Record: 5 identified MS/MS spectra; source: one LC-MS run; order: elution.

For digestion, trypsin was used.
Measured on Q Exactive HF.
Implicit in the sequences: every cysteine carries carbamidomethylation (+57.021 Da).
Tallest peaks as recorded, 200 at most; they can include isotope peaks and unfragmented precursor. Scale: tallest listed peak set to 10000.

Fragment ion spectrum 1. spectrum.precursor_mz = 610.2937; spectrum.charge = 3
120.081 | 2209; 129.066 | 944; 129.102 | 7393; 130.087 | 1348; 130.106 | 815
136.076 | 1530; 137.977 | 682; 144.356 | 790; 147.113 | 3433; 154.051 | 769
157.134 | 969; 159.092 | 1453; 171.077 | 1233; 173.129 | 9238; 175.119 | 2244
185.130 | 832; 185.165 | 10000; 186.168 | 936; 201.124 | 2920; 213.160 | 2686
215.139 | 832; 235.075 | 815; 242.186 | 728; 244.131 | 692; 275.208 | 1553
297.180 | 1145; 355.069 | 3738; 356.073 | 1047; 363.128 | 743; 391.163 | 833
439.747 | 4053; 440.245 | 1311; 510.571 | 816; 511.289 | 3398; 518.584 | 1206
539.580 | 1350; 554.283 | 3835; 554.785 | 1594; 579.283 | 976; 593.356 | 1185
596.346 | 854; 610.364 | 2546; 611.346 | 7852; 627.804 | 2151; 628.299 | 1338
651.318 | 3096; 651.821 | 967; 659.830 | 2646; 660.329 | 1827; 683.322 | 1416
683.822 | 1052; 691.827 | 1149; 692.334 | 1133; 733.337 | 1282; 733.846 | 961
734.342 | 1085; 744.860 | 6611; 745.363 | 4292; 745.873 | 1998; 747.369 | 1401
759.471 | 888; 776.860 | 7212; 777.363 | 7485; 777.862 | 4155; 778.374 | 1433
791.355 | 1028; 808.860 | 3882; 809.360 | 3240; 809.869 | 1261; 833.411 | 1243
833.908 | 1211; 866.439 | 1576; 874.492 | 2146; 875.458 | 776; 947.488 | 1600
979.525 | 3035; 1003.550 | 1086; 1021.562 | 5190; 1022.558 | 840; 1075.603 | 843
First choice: VISM(ox)QM(ox)GGDLGDVYRR (confidence 0.90)
PTMs: oxidation on M4 and oxidation on M6
Matched intensity: 41%
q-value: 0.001
Residues whose order the peaks leave open: V1-I2, G7-D9, L10-D12, V13-R15
Assignments: 185.17 (a2+), 777.36 (y14-CH4SO++ M+1), 776.86 (y14-CH4SO++), 777.86 (y14-CH4SO++ M+2), 439.75 (y7++), 808.86 (y14++), 554.28 (y10++), 511.29 (b5-CH4SO+), 809.36 (y14++ M+1), 213.16 (b2+), 659.83 (y12-CH4SO++), 175.12 (y1+), 627.80 (y11++), 660.33 (y12-CH4SO++ M+1), 554.79 (y10++ M+1), 136.08 (Y immonium), 683.32 (y12-NH3++), 539.58 (y14+++), 440.25 (y7++ M+1), 809.87 (y14++ M+2), 593.36 (y4+), 691.83 (y12++), 297.18 (y4++), 692.33 (y12++ M+1), 683.82 (y12-NH3++ M+1), 186.17 (a2+ M+1), 510.57 (y13+++)

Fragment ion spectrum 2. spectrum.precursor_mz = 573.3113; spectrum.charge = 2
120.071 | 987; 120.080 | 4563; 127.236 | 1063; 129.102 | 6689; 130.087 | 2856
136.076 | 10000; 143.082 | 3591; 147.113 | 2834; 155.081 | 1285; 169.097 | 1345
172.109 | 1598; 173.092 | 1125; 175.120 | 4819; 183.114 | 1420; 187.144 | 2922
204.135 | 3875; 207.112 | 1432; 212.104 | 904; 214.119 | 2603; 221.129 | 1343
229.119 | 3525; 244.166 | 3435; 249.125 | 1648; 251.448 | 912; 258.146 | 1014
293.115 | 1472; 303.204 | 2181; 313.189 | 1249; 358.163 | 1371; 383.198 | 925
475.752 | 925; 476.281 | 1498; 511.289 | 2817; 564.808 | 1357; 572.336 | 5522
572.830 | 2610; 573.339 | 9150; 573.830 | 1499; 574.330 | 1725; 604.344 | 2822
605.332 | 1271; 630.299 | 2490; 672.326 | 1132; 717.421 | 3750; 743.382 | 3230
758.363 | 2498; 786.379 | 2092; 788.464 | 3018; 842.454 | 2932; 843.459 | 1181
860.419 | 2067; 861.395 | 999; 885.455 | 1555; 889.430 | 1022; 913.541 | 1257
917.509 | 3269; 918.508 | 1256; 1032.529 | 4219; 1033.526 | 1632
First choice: IDEAIQSTLR (confidence 0.99)
PTMs: none
Matched intensity: 23%
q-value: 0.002
Residues whose order the peaks leave open: S7-L9
Assignments: 175.12 (y1+), 1032.53 (y9+), 717.42 (y6+), 229.12 (b2+), 917.51 (y8+), 788.46 (y7+), 604.34 (y5+), 1033.53 (y9+ M+1), 476.28 (y4+), 358.16 (b3+), 564.81 (precursor-NH3++), 918.51 (y8+ M+1), 313.19 (internal-AIQ)

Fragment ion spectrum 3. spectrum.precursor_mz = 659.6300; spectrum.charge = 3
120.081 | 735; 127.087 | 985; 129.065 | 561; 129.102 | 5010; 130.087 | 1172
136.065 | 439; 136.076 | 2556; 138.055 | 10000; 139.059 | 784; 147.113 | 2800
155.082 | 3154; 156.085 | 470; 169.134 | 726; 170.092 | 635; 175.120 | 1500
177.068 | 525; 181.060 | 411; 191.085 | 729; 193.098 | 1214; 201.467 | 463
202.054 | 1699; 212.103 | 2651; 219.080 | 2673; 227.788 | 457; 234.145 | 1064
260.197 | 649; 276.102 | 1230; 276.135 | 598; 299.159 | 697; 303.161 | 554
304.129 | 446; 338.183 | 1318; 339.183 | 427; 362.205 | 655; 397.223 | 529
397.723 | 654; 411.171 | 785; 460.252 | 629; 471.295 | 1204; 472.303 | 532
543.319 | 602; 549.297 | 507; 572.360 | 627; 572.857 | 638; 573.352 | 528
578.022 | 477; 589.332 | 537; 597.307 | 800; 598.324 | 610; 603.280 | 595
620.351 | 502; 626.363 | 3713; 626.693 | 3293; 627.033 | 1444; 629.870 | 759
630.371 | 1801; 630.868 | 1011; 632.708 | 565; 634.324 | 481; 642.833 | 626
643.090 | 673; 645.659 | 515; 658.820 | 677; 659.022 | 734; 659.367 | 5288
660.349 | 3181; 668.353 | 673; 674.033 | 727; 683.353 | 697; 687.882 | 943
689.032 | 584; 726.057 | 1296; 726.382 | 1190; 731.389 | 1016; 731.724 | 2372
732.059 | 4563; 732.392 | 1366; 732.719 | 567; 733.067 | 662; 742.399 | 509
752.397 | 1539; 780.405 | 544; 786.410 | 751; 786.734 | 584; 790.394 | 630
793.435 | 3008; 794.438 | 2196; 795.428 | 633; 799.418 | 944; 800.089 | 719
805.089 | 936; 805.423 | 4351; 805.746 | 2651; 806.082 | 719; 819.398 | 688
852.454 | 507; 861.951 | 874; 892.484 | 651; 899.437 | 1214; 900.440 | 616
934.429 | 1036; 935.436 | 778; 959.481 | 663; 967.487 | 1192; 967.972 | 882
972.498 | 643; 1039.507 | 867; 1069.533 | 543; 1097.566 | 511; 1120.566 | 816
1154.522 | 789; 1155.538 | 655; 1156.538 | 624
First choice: MSMKEVDEQM(ox)YNIQSK (confidence 0.90)
PTMs: oxidation on M10
Matched intensity: 15%
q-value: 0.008
Residues whose order the peaks leave open: M1-S2, M3-E5, V6-Q9, N12-I13
Assignments: 129.10 (y1-H2O+), 147.11 (y1+), 219.08 (b2+), 136.08 (Y immonium), 752.40 (y6+), 899.44 (y7+), 130.09 (y1-NH3+), 234.15 (y2+), 191.09 (a2+), 362.21 (y3+), 900.44 (y7+ M+1), 589.33 (y5+), 304.13 (b5++)

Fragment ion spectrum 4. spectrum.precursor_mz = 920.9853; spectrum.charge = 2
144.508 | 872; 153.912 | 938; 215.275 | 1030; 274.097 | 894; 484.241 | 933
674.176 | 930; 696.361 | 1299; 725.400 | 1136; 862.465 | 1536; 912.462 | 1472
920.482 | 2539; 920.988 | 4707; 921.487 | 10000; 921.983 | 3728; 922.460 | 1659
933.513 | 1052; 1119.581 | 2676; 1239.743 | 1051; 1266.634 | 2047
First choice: KGELFFWAHHQLTAR (confidence 0.90)
PTMs: none
Matched intensity: 70%
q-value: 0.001
Residues whose order the peaks leave open: K1-F5, H10-R15
Assignments: 921.49 (precursor++ M+1), 920.99 (precursor++), 921.98 (precursor++ M+2), 1119.58 (y9+), 1266.63 (y10+), 862.47 (y7+), 912.46 (precursor-NH3++), 725.40 (y6+), 933.51 (y8+)

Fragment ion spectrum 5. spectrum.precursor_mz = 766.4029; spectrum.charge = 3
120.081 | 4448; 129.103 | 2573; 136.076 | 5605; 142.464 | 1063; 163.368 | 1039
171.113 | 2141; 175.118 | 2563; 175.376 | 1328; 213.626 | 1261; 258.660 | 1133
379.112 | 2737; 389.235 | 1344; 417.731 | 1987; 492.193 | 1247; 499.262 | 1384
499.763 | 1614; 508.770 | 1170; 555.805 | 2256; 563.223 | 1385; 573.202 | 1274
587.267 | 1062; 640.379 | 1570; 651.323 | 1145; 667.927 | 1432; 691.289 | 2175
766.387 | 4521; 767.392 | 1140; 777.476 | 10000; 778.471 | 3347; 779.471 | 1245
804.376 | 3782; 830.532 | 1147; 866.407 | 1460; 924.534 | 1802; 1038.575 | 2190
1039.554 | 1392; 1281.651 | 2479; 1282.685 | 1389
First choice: CM(ox)ALAQLLVDQNFPAIAIHR (confidence 0.99)
PTMs: oxidation on M2
Matched intensity: 44%
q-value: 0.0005
Residues whose order the peaks leave open: C1-A3, L8-V9, D10-Q11, P14-H19
Assignments: 777.48 (y7+), 120.08 (F immonium), 804.38 (b7+), 379.11 (b3+), 175.12 (y1+), 1281.65 (y11+), 1038.58 (y9+), 691.29 (b6+), 924.53 (y8+), 563.22 (b5+), 389.24 (y7++), 492.19 (b4+)